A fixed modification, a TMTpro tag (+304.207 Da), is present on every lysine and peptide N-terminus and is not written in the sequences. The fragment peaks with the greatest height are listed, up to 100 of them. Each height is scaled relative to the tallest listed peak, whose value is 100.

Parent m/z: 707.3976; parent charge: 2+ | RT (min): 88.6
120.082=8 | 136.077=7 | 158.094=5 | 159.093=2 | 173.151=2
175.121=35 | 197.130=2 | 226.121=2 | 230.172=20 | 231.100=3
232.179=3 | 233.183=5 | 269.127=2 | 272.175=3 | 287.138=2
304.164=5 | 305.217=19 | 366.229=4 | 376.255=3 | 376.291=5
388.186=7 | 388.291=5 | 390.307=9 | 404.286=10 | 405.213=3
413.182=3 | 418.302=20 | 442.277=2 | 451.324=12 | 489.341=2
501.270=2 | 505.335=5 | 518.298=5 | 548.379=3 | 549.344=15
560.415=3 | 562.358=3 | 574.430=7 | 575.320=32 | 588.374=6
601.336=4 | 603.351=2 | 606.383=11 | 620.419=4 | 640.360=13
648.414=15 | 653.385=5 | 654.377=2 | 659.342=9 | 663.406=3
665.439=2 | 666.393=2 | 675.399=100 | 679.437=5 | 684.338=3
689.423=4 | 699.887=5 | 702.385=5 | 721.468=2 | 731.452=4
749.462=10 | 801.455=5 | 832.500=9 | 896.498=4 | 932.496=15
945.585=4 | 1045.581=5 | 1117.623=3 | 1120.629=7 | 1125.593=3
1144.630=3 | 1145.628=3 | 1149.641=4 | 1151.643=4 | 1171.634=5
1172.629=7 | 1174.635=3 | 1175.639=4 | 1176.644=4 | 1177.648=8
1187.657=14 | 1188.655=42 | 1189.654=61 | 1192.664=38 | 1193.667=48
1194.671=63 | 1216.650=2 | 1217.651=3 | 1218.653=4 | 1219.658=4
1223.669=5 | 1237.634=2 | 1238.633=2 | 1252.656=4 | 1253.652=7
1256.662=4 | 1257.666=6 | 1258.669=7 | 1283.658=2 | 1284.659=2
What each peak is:
ion	m/z
y1 +R	175.121
y2 +E	304.164
y3 +T	405.213
y4 +L	518.298
b1 +L	418.302
b2 +M	549.344
b3 +V	648.414
b4 +T	749.462
b5 +M(+15.99)	896.498
y1-NH3	158.094
y2-NH3	287.138
y3-NH3	388.186
y4-NH3	501.270
y5-CH4SO	601.336
y6-CH4SO	702.385
y7-CH4SO	801.455
y8-CH4SO	932.496
b4-H2O	731.452
b5-CH4SO	832.500
b6-CH4SO	945.585
a1	390.307
a3	620.419
a4	721.468
prec-CH4SO²⁺	675.399
intact tag	305.217
ID: LMVTM(+15.99)LTER
Estimated confidence: 0.99
PTMs: oxidation on M5 | Molecular formula: C54[13C]7H109N13[15N]2O18S2 | Mass error: +8.1 ppm | Cleavages seen: 8 of 8 | From protein: Liprin-alpha-3 (Ppfia3, P60469) | Location: 31-39

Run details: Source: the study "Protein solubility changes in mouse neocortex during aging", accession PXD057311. The sample under study is from Mus musculus. Sample details: run type: fraction series; material: neocortex; fraction: basic pH fraction 30. Digest: trypsin. Instrument: Orbitrap Exploris 480, HCD.